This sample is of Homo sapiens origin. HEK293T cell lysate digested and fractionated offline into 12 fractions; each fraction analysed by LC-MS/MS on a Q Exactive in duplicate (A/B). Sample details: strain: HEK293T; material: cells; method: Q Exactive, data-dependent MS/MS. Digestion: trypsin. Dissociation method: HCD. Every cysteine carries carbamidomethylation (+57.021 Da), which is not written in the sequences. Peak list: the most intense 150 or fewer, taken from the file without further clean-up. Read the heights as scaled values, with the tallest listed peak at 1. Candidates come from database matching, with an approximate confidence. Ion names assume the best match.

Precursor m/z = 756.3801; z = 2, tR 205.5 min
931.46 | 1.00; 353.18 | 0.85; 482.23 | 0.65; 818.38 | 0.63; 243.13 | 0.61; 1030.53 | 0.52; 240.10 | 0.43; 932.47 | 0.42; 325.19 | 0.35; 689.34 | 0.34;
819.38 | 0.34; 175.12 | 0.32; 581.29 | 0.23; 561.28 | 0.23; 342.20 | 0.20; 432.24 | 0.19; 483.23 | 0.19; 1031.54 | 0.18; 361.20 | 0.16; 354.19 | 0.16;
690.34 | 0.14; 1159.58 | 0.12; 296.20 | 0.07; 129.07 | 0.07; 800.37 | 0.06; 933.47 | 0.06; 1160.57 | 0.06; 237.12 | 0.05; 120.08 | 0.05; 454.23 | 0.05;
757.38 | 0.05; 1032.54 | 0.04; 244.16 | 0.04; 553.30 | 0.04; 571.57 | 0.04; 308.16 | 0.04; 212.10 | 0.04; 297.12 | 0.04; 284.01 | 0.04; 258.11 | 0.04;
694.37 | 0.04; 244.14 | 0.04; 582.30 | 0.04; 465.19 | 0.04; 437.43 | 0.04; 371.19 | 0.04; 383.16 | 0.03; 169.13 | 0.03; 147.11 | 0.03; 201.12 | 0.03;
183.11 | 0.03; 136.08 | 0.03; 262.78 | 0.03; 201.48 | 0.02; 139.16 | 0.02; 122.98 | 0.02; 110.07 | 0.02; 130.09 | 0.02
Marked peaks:
y1: 175.12
y2: 361.20
y3: 432.24
y4: 561.28
y5: 689.34
y6: 818.38
y7: 931.46
y8: 1030.53
y9: 1159.58
b2: 240.10
b3: 353.18
b4: 482.23
b5: 581.29
b6: 694.37
y6-H2O: 800.37
a2: 212.10
a3: 325.19
a4: 454.23
a5: 553.30
internal LE: 243.13
internal EQ: 258.11
internal LEV: 342.20
internal QLE: 371.19
internal LE isotope: 244.14
b3 isotope: 354.19
b4 isotope: 483.23
b5 isotope: 582.30
y5 isotope: 690.34
y6 isotope: 819.38
y7 isotope: 932.47
y7 2nd isotope: 933.47
y8 isotope: 1031.54
y8 2nd isotope: 1032.54
Best match: (-17.03)-QQLEVLEQEAWR, 99%
Chemical formula: C67H102N18O22; Monoisotopic mass: 1510.7416 Da; Mass error: +2.7 ppm; Intensity explained: 90%; Cleavages seen: 10 of 11; Organism: Homo sapiens